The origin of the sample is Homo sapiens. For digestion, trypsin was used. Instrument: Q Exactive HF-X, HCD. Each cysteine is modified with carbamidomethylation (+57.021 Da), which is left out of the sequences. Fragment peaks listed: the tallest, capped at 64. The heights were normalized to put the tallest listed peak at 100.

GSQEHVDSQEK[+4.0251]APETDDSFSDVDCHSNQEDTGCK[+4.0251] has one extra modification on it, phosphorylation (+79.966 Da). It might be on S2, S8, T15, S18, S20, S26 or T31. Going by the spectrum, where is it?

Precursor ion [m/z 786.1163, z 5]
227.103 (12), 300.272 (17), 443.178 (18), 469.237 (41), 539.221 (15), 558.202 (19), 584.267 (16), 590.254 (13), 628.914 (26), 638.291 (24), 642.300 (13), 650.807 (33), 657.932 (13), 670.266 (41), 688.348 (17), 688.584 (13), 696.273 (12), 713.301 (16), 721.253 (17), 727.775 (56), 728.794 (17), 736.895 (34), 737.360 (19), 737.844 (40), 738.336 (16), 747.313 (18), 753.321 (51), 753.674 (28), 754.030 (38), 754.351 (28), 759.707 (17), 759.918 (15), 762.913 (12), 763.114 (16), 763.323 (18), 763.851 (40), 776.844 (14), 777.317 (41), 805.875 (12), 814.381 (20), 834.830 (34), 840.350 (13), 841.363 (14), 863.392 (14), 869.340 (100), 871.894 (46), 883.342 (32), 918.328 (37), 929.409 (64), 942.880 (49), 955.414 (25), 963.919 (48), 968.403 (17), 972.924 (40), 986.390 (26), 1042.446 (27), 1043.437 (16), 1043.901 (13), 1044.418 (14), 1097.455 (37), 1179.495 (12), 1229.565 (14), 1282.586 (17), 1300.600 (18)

There is a fit between y15^2+ at 918.328 and b18^2+ at 972.924 and S20, and none between y15^2+ at 918.328 and b18^2+ at 972.924 and S18. ion(s): b16^2+ at 871.894, b17^2+ at 929.409 and b18^2+ at 972.924 | fits: S20 | does not fit: T15. Placement on S20 fits y11^2+ at 670.266, y12^2+ at 727.775 and y13^2+ at 777.317; placement on S26 does not. Modification site S20, peptide GSQEHVDSQEK[+4.0251]APETDDSFS[+79.9663]DVDCHSNQEDTGCK[+4.0251].

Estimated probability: 0.99
Fragment ions: internal PE at 227.10 | internal PETD at 443.18 | y4 at 469.24 | b5 at 539.22 | internal PETDD at 558.20 | y5 at 584.27 | y10^2+ at 590.25 | b6 at 638.29 | b12-17^2+ at 642.30 | b12^2+ at 650.81 | y11^2+ at 670.27 | y6-17 at 696.27 | y6 at 713.30 | y12^2+ at 727.78 | b7 at 753.32 | b14^2+ at 763.85 | y13^2+ at 777.32 | b15-17^2+ at 805.88 | b15^2+ at 814.38 | y14^2+ at 834.83 | b8 at 840.35 | y7 at 841.36 | b16-17^2+ at 863.39 | y15-98^2+ at 869.34 | b16^2+ at 871.89 | y15^2+ at 918.33 | b17^2+ at 929.41 | y16-98^2+ at 942.88 | y8 at 955.41 | b18-18^2+ at 963.92 | b9 at 968.40 | b18^2+ at 972.92 | y17-98^2+ at 986.39 | y9 at 1042.45 | y18-98^2+ at 1043.90 | b10 at 1097.46 | y10 at 1179.50 | b11 at 1229.57 | b12-18 at 1282.59 | b12 at 1300.60